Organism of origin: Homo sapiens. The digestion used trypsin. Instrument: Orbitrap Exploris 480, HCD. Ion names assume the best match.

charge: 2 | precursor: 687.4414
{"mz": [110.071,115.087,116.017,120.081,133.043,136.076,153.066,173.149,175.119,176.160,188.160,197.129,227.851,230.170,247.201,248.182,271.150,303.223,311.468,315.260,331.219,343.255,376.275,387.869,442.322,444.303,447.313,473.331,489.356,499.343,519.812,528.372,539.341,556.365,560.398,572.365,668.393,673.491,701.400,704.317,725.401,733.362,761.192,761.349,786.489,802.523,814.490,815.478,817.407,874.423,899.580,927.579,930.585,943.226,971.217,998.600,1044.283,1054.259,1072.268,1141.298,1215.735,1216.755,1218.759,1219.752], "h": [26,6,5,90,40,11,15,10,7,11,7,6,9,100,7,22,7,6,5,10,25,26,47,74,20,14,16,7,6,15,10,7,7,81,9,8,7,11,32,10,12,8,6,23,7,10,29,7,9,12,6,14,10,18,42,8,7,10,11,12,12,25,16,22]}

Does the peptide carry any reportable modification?
Yes, this peptide has a TMT 6/10/11-plex tag on the N-terminus and a TMT 6/10/11-plex tag on K8.

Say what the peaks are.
{"y1 +K(tmt)": 376.275, "y2 +A": 447.313, "y3 +L": 560.398, "y4 +L": 673.491, "y5 +E": 802.523, "y6 +Q": 930.585, "b1 +(tmt)-T": 331.219, "b2 +I": 444.303, "b3 +Q": 572.365, "b4 +E": 701.400, "b5 +L": 814.490, "b6 +L": 927.579, "b7 +A": 998.600, "a1": 303.223, "a5": 786.489, "a6": 899.580, "cleaved tag": 230.170}

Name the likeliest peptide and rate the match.
(tmt)-TIQELLAK(tmt), 99%

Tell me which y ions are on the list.
y1, y2, y3, y4, y5 and y6.

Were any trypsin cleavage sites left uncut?
No, none.